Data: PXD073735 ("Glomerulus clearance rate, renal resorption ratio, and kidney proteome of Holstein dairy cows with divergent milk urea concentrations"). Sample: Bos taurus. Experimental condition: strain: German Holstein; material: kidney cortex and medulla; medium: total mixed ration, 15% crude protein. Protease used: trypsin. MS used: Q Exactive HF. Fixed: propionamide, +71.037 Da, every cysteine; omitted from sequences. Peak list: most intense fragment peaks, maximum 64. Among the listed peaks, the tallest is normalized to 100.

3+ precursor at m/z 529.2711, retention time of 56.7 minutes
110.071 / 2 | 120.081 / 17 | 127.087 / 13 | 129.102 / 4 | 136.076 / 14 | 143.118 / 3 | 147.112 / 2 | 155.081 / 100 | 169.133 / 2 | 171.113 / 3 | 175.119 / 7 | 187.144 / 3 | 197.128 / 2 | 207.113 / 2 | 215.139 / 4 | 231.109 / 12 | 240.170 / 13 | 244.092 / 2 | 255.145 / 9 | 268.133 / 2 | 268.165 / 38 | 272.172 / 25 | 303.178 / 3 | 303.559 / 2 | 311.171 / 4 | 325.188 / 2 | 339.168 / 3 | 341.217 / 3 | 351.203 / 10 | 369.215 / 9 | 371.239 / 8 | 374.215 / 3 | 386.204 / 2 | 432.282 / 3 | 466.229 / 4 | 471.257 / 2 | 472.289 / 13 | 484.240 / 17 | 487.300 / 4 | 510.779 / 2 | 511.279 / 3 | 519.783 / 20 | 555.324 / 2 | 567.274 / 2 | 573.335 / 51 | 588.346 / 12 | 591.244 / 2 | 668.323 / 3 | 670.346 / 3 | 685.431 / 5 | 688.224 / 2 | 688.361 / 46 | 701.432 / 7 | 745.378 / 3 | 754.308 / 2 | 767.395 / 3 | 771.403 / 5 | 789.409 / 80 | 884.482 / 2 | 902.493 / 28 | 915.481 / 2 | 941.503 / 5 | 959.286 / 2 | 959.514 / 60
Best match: VM(ox)ETNYFGPVALTK - 0.90
Modified residues: oxidation on M2
Elemental formula: C72H112N16O22S
Theoretical neutral mass: 1584.7858 Da
Mass error: +3.6 ppm
Bonds covered: 6 of 13
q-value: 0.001
Observed mass: 1584.791 Da
Peak annotations:
120.081 → immonium F
136.076 → immonium Y
685.431 → y7
129.102 → y1-18
670.346 → y12(2+)
432.282 → y4
754.308 → b6
591.244 → b5
147.112 → y1